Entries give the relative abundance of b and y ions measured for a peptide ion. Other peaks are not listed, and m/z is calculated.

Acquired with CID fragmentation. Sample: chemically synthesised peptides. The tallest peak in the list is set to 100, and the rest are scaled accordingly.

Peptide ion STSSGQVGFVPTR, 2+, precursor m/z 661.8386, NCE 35
(276.119,1) (b3)
(373.219,100) (y3)
(472.288,42) (y4)
(548.231,4) (b6)
(567.799,16) (y11^2+)
(618.323,1) (y12^2+)
(619.356,10) (y5)
(647.299,18) (b7)
(676.378,59) (y6)
(704.321,3) (b8)
(775.446,21) (y7)
(851.389,16) (b9)
(903.505,6) (y8)
(950.458,49) (b10)
(960.526,8) (y9)
(1047.510,6) (b11)
(1134.590,4) (y11)
(1148.558,2) (b12)

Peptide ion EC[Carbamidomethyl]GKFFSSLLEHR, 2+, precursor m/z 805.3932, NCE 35
(312.178,44) (y2)
(441.220,25) (y3)
(554.305,25) (y4)
(622.265,12) (b5)
(632.346,12) (y10^2+)
(660.857,38) (y11^2+)
(667.389,19) (y5)
(740.872,56) (y12^2+)
(754.421,31) (y6)
(769.334,19) (b6)
(841.453,69) (y7)
(988.521,94) (y8)
(1135.589,100) (y9)
(1169.566,6) (b10)
(1298.609,12) (b11)
(1320.706,12) (y11)
(1435.667,12) (b12)

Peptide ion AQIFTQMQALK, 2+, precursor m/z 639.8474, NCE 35
(200.103,30) (b2)
(260.197,6) (y2)
(295.670,4) (y5^2+)
(313.187,30) (b3)
(331.234,15) (y3)
(359.699,1) (y6^2+)
(410.223,2) (y7^2+)
(459.293,20) (y4)
(460.255,17) (b4)
(483.758,5) (y8^2+)
(540.299,19) (y9^2+)
(561.303,11) (b5)
(590.333,26) (y5)
(604.329,12) (y10^2+)
(689.362,10) (b6)
(718.392,20) (y6)
(819.439,60) (y7)
(820.402,35) (b7)
(948.461,19) (b8)
(966.508,100) (y8)
(1019.498,12) (b9)
(1079.592,77) (y9)
(1132.582,32) (b10)

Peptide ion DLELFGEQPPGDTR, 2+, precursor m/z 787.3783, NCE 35
(276.167,3) (y2)
(358.161,4) (b3)
(471.245,9) (b4)
(545.268,5) (y5)
(552.259,2) (y10^2+)
(608.801,5) (y11^2+)
(618.313,14) (b5)
(642.321,100) (y6)
(673.323,8) (y12^2+)
(675.335,5) (b6)
(729.865,3) (y13^2+)
(770.379,19) (y7)
(804.377,15) (b7)
(899.422,6) (y8)
(932.436,64) (b8)
(956.443,24) (y9)
(1029.489,4) (b9)
(1103.512,15) (y10)
(1216.596,3) (y11)
(1298.590,2) (b12)
(1399.638,2) (b13)

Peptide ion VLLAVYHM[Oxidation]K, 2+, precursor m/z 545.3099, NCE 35
(213.160,30) (b2)
(294.148,16) (y2)
(326.244,18) (b3)
(347.173,5) (y5^2+)
(382.692,4) (y6^2+)
(397.281,18) (b4)
(398.739,3) (b7^2+)
(431.207,15) (y3)
(439.234,100) (y7^2+)
(496.349,38) (b5)
(594.270,53) (y4)
(659.413,5) (b6)
(693.339,49) (y5)
(764.376,70) (y6)
(796.472,19) (b7)
(877.460,71) (y7)
(943.507,4) (b8)
(990.544,2) (y8)

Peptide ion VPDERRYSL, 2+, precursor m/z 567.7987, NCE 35
(312.155,2) (b3)
(347.703,16) (y5^2+)
(377.204,3) (b6^2+)
(412.225,100) (y6^2+)
(441.198,5) (b4)
(458.735,2) (b7^2+)
(469.738,27) (y7^2+)
(502.251,6) (b8^2+)
(518.265,13) (y8^2+)
(538.298,3) (y4)
(694.399,8) (y5)

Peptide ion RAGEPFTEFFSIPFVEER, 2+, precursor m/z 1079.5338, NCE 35
(304.162,10) (y2)
(414.210,59) (b4)
(433.204,5) (y3)
(511.262,3) (b5)
(532.273,7) (y4)
(562.293,1) (y9^2+)
(591.783,2) (b10^2+)
(635.299,3) (b11^2+)
(658.331,8) (b6)
(679.341,4) (y5)
(700.348,1) (y11^2+)
(740.367,1) (b13^2+)
(750.872,2) (y12^2+)
(759.378,39) (b7)
(776.394,74) (y6)
(863.435,3) (b15^2+)
(872.933,12) (y14^2+)
(888.421,57) (b8)
(889.478,53) (y7)
(937.454,1) (y15^2+)
(965.965,1) (y16^2+)
(976.510,23) (y8)
(992.478,2) (b17^2+)
(1001.483,2) (y17^2+)
(1035.489,17) (b9)
(1123.578,22) (y9)
(1182.558,15) (b10)
(1269.590,30) (b11)
(1270.647,96) (y10)
(1382.674,100) (b12)
(1399.689,11) (y11)
(1479.727,2) (b13)
(1500.737,12) (y12)
(1626.795,9) (b14)
(1647.805,3) (y13)
(1725.864,13) (b15)
(1744.858,93) (y14)
(1854.906,43) (b16)
(1873.901,2) (y15)
(1930.922,9) (y16)
(1983.949,32) (b17)

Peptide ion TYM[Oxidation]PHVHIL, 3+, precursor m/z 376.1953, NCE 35
(132.102,10) (y1)
(241.160,1) (y4^2+)
(245.186,13) (y2)
(265.118,8) (b2)
(309.690,11) (y5^2+)
(323.636,2) (b5^2+)
(358.216,29) (y6^2+)
(382.245,2) (y3)
(431.734,68) (y7^2+)
(441.700,29) (b7^2+)
(481.313,5) (y4)
(498.242,27) (b8^2+)
(509.206,1) (b4)
(513.266,100) (y8^2+)
(618.372,6) (y5)
(715.425,5) (y6)
(882.393,1) (b7)

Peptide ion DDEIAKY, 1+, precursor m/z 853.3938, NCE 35
(310.176,43) (y2)
(360.104,99) (b3)
(381.213,42) (y3)
(473.188,80) (b4)
(494.297,23) (y4)
(544.225,100) (b5)
(623.340,60) (y5)
(672.320,25) (b6)
(738.367,51) (y6)

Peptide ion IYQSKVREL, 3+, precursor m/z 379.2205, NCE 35
(132.102,2) (y1)
(277.155,5) (b2)
(322.708,2) (y5^2+)
(366.224,4) (y6^2+)
(430.253,21) (y7^2+)
(502.780,6) (b8^2+)
(511.785,100) (y8^2+)
(516.314,3) (y4)
(731.441,1) (y6)

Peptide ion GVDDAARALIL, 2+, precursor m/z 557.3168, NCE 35
(245.186,11) (y2)
(358.270,1) (y3)
(378.685,1) (b8^2+)
(421.758,8) (y8^2+)
(429.307,2) (y4)
(435.227,20) (b9^2+)
(458.188,2) (b5)
(479.272,1) (y9^2+)
(491.769,100) (b10^2+)
(529.225,5) (b6)
(585.408,2) (y5)
(656.445,2) (y6)
(685.326,4) (b7)
(756.363,3) (b8)
(869.448,41) (b9)
(957.536,1) (y9)
(982.532,6) (b10)

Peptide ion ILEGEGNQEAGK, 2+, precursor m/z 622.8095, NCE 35
(204.134,9) (y2)
(227.175,23) (b2)
(275.171,11) (y3)
(356.218,12) (b3)
(404.214,11) (y4)
(413.239,3) (b4)
(509.725,52) (y10^2+)
(532.273,9) (y5)
(542.282,15) (b5)
(566.267,22) (y11^2+)
(599.304,4) (b6)
(646.315,10) (y6)
(703.337,63) (y7)
(713.346,2) (b7)
(832.380,15) (y8)
(841.405,5) (b8)
(889.401,78) (y9)
(970.448,9) (b9)
(1018.444,100) (y10)
(1041.485,14) (b10)
(1098.506,3) (b11)
(1131.528,5) (y11)

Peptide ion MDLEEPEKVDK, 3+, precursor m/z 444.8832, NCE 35
(147.113,2) (y1)
(245.155,1) (y4^2+)
(247.075,15) (b2)
(262.140,2) (y2)
(358.203,7) (y6^2+)
(360.159,4) (b3)
(361.208,2) (y3)
(487.245,13) (y8^2+)
(489.201,3) (b4)
(536.255,3) (b9^2+)
(543.787,63) (y9^2+)
(593.768,8) (b10^2+)
(601.301,100) (y10^2+)
(618.244,3) (b5)
(715.297,4) (b6)
(844.339,2) (b7)

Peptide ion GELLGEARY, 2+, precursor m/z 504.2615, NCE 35
(182.081,14) (y1)
(187.071,11) (b2)
(300.155,36) (b3)
(338.182,6) (y2)
(409.219,16) (y3)
(411.229,26) (y7^2+)
(413.239,59) (b4)
(470.261,6) (b5)
(538.262,12) (y4)
(595.283,100) (y5)
(599.304,8) (b6)
(670.341,3) (b7)
(708.367,30) (y6)
(821.452,8) (y7)
(826.442,28) (b8)